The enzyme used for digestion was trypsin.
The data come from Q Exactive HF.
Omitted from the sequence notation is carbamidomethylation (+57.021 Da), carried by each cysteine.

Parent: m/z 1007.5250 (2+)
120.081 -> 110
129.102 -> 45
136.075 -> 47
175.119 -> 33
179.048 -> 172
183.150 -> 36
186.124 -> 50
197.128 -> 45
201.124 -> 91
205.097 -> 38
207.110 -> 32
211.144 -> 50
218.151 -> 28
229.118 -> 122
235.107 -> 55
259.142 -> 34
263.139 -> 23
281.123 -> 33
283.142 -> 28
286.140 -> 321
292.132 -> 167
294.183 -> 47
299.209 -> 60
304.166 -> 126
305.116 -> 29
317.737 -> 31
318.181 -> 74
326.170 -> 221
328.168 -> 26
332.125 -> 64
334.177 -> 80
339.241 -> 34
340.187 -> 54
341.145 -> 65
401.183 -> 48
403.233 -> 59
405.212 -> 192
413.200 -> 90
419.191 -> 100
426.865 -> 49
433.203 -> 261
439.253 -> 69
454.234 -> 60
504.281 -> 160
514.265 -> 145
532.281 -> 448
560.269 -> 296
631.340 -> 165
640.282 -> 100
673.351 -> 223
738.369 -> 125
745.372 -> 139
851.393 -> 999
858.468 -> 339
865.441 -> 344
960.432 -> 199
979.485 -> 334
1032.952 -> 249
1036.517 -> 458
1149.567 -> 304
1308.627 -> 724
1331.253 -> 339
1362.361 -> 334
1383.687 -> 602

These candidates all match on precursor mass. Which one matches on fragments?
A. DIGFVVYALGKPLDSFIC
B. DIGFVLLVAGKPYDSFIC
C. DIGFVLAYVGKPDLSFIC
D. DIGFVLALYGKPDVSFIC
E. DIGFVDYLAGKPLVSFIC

Option: A; peptide: DIGFVVYALGKPLDSFIC. The matched b and y ions number 12 for A, 6 for B, 9 for C, 6 for D and 6 for E.

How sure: 0.99
Annotated peaks:
179.048 y1
292.132 y2
851.393 y7
979.485 y8
1036.517 y9
1383.687 y12
229.118 b2
286.140 b3
433.203 b4
532.281 b5
631.340 b6
865.441 b8
514.265 b5-H2O
201.124 a2
405.212 a4
504.281 a5
183.150 int PL-CO
186.124 int GK
205.097 int GF
207.110 int YA-CO
211.144 int PL
235.107 int YA
263.139 int VY
299.209 int LGK
304.166 int GFV
318.181 int IGF
326.170 int PLD
334.177 int VYA
403.233 int GFVV
413.200 int PLDS
560.269 int PLDSF
673.351 int PLDSFI
120.081 F immonium
136.075 Y immonium